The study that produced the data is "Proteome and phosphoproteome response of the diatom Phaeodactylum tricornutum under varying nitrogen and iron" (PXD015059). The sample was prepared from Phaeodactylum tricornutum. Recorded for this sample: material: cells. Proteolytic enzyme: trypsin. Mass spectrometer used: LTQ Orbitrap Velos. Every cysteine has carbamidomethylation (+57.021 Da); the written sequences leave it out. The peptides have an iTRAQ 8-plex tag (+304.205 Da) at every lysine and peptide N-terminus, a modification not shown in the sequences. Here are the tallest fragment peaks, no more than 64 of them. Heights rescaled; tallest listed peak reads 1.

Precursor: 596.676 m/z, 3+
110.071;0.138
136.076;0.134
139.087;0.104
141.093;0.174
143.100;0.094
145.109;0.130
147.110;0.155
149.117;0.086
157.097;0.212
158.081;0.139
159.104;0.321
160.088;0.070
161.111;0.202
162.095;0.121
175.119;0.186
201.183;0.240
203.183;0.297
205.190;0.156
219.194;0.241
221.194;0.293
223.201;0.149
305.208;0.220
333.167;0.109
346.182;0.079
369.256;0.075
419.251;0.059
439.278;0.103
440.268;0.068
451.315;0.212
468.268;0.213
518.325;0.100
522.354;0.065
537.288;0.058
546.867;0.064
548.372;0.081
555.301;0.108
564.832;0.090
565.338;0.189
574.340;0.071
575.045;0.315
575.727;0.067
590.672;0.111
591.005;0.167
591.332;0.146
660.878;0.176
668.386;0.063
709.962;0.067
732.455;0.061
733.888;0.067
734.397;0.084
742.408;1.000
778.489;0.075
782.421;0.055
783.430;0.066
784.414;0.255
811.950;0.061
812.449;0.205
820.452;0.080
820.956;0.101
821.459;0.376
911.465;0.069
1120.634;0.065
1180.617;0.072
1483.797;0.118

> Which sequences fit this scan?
{"YSLNEVKNGR": 0.99}

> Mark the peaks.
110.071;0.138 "?"
136.076;0.134 "Y immonium"
139.087;0.104 "?"
141.093;0.174 "?"
143.100;0.094 "?"
145.109;0.130 "?"
147.110;0.155 "?"
149.117;0.086 "?"
157.097;0.212 "?"
158.081;0.139 "?"
159.104;0.321 "?"
160.088;0.070 "?"
161.111;0.202 "?"
162.095;0.121 "?"
175.119;0.186 "y1"
201.183;0.240 "?"
203.183;0.297 "?"
205.190;0.156 "?"
219.194;0.241 "?"
221.194;0.293 "?"
223.201;0.149 "?"
305.208;0.220 "?"
333.167;0.109 "?"
346.182;0.079 "y3"
369.256;0.075 "?"
419.251;0.059 "?"
439.278;0.103 "y5++"
440.268;0.068 "?"
451.315;0.212 "?"
468.268;0.213 "b1"
518.325;0.100 "?"
522.354;0.065 "?"
537.288;0.058 "b2-H2O"
546.867;0.064 "?"
548.372;0.081 "?"
555.301;0.108 "b2"
564.832;0.090 "?"
565.338;0.189 "?"
574.340;0.071 "?"
575.045;0.315 "?"
575.727;0.067 "?"
590.672;0.111 "precursor-H2O+++"
591.005;0.167 "precursor-NH3+++"
591.332;0.146 "?"
660.878;0.176 "y9++"
668.386;0.063 "b3"
709.962;0.067 "?"
732.455;0.061 "?"
733.888;0.067 "?"
734.397;0.084 "?"
742.408;1.000 "?"
778.489;0.075 "y4"
782.421;0.055 "b4"
783.430;0.066 "?"
784.414;0.255 "?"
811.950;0.061 "?"
812.449;0.205 "?"
820.452;0.080 "?"
820.956;0.101 "?"
821.459;0.376 "?"
911.465;0.069 "b5"
1120.634;0.065 "y7"
1180.617;0.072 "?"
1483.797;0.118 "?"

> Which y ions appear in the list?
y1, y3, y4, y5, y7 and y9.